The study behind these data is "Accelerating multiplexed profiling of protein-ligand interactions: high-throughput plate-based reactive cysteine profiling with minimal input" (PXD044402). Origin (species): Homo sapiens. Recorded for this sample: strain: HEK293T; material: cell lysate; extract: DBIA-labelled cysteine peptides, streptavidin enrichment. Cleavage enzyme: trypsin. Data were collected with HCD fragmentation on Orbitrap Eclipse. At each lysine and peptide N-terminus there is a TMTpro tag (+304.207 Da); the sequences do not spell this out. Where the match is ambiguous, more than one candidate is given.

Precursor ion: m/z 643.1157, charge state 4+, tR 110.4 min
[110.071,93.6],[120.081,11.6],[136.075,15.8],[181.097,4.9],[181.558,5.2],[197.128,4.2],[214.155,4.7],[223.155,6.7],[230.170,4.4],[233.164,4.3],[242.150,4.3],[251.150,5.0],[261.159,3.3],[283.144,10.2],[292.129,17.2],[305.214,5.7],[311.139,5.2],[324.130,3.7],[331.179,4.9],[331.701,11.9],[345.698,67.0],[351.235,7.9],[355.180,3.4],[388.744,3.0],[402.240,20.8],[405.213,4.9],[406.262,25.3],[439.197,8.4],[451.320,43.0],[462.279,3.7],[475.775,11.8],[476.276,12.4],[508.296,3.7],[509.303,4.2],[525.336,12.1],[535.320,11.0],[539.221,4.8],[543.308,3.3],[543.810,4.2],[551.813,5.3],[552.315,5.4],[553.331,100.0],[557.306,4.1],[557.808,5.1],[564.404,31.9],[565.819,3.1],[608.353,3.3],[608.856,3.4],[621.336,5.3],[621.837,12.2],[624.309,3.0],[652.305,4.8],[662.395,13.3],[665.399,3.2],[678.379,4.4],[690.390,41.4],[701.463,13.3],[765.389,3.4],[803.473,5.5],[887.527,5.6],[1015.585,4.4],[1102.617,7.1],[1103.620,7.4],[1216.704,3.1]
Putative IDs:
1. TFHIFYQLLSGAGEHLK [0.99]
Modified residues: only the fixed ones; Chemical formula: C109[13C]14H187N25[15N]4O30; Calculated monoisotopic mass: 2568.4350 Da; Mass error: -0.5 ppm; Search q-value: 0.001; Source protein: Myosin-10 (MYH10, P35580); Observed mass: 2568.434 Da; Order taken from the database: G11-A12, G13-E14
Annotated peaks: 110.071 = imm. H | 120.081 = imm. F | 136.075 = imm. Y | 214.155 = internal-QL-CO | 223.155 = internal-HI-CO | 233.164 = internal-IF-CO | 242.150 = internal-QL | 251.150 = internal-HI | 261.159 = internal-IF | 283.144 = internal-FY-CO | 292.129 = internal-YQ | 305.214 = tag ion | 311.139 = internal-FY | 324.130 = internal-GEH | 345.698 = b3++ | 351.235 = y3++ | 402.240 = b4++ | 405.213 = internal-YQL | 406.262 = b1 | 439.197 = internal-FYQ | 451.320 = y1 | 475.775 = b5++ | 476.276 = b5++ isotope | 508.296 = y7++ | 525.336 = a2 | 535.320 = b2-H2O | 551.813 = y8++ | 552.315 = y8++ isotope | 553.331 = b2 | 557.306 = b6++ | 557.808 = b6++ isotope | 564.404 = y2 | 608.353 = y9++ | 608.856 = y9++ isotope | 621.336 = b7++ | 662.395 = a3 | 690.390 = b3 | 701.463 = y3 | 803.473 = b4 | 887.527 = y5 | 1015.585 = y7 | 1102.617 = y8 | 1103.620 = y8 isotope